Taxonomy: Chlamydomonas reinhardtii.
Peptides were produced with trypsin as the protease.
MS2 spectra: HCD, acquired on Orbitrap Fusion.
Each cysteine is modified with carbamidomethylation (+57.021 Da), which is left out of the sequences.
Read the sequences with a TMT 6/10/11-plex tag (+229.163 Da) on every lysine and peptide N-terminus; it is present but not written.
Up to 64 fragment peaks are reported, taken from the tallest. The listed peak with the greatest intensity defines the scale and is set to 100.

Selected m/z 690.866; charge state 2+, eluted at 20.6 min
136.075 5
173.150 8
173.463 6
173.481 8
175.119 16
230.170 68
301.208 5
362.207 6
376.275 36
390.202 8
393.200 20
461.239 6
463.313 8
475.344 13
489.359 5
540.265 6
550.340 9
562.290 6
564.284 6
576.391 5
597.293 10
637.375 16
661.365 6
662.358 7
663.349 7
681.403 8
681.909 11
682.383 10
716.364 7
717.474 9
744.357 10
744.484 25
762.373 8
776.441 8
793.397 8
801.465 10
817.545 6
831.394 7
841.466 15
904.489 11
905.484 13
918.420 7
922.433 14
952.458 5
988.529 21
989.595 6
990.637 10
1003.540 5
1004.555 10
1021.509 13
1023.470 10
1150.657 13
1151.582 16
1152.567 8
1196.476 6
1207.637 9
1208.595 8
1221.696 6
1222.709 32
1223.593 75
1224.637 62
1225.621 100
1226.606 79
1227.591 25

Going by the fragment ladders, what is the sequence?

Since the precursor at m/z 690.866 has charge 2+, its neutral mass is 1379.717 Da.

y ladder from the C-terminus, baseline water + proton = 19.018:
y1 376.275: +357.257 = K(+229.16)
y2 463.313: +87.038 = S
y3 550.340: +87.027 = S
y4 637.375: +87.035 = S
y6 841.466: +204.091 = a gap (could be F + G, in either order)
y7 988.529: +147.063 = F
From the last y ion up to MH+: 392.20 = M(+31.99) with the terminal +229.16

b series, read from the N-terminus, starting from a proton (1.007):
b1 393.200: +392.193 = M(+31.99) with the terminal +229.16
b2 540.265: +147.065 = F
b3 597.293: +57.028 = G
b4 744.357: +147.064 = F
b5 831.394: +87.037 = S
b6 918.420: +87.026 = S
Interval from the last b ion to the full peptide (MH+ less H2O): 444.29 = a gap (could be K(+229.16) + S, in either order)

The match is M[+31.9898]FGFSSSK (calculated mass 1379.716 Da).

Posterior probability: 90%
Labelled peaks: 230.170 [intact tag] | 376.275 [y1] | 988.529 [y7] | 393.200 [b1] | 637.375 [y4] | 841.466 [y6] | 597.293 [b3] | 744.357 [b4] | 550.340 [y3] | 463.313 [y2] | 831.394 [b5] | 716.364 [a4] | 918.420 [b6] | 540.265 [b2]